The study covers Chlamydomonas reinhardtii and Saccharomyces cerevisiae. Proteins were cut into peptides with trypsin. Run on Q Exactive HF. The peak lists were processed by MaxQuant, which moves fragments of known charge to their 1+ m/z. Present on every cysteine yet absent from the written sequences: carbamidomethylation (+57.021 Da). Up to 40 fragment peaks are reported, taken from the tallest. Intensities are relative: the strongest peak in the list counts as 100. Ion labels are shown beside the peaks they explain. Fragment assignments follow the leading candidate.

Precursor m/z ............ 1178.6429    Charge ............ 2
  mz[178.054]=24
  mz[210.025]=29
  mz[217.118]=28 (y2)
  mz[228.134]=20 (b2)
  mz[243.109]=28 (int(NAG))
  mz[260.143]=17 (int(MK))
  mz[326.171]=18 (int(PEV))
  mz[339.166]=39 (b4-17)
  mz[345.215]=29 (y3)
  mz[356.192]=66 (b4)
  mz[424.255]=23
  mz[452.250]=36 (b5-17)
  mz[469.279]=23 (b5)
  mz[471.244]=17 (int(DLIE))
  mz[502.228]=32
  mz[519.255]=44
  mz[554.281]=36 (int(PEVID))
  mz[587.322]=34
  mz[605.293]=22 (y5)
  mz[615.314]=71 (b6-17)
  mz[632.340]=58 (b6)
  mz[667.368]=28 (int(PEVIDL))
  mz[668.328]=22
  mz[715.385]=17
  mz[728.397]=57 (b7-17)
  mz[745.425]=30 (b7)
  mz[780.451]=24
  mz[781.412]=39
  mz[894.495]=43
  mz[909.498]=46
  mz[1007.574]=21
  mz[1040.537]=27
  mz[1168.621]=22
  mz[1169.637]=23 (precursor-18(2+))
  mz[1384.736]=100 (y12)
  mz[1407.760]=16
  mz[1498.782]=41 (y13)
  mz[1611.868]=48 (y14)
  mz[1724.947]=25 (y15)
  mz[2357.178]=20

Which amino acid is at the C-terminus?
Threonine, T.

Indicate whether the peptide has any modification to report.
Modifications to report: none.

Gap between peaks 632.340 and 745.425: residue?
A difference of 113.085 is observed; it matches leucine or isoleucine (L/I), residue mass 113.084.

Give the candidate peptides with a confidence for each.
INAGLYILNPEVIDLIEMKPT
Posterior probability: 98%

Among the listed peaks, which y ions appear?
y2, y3, y5, y12, y13, y14 and y15.